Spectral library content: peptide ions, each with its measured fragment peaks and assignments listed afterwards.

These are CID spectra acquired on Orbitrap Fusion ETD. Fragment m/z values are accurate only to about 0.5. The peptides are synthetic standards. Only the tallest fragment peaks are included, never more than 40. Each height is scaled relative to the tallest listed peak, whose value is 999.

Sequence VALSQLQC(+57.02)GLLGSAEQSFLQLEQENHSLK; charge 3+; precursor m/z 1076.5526
612.40: 66 <b6>
855.45: 63 <y7>
900.50: 68 <b8>
915.67: 71 <y15^2>
951.16: 156 <y16^2>
953.47: 78 <y25^3>
982.42: 194 <y26^3>
984.43: 73 <y8>
994.69: 337 <y17^2>
1014.22: 191
1015.02: 63
1020.18: 293 <y27^3>
1022.96: 821 <y18^2>
1023.66: 893
1053.55: 64 <b10-NH3>
1097.54: 83 <y9>
1136.02: 74 <y20^2>
1136.69: 111
1164.81: 626 <y21^2>
1165.59: 168
1166.55: 66
1183.61: 169 <b11>
1184.60: 85 <b11 iso1>
1199.33: 75
1235.89: 99 <y22-H2O^2>
1236.72: 73
1244.85: 999 <y22^2>
1245.67: 201
1300.30: 693
1301.21: 139
1308.84: 744 <y23^2>
1309.67: 181
1365.45: 786 <y24^2>
1366.31: 213
1420.79: 115
1429.43: 178 <y25^2>
1430.26: 60
1472.95: 281 <y26^2>
1473.75: 101
1529.84: 63
Certainty: 99%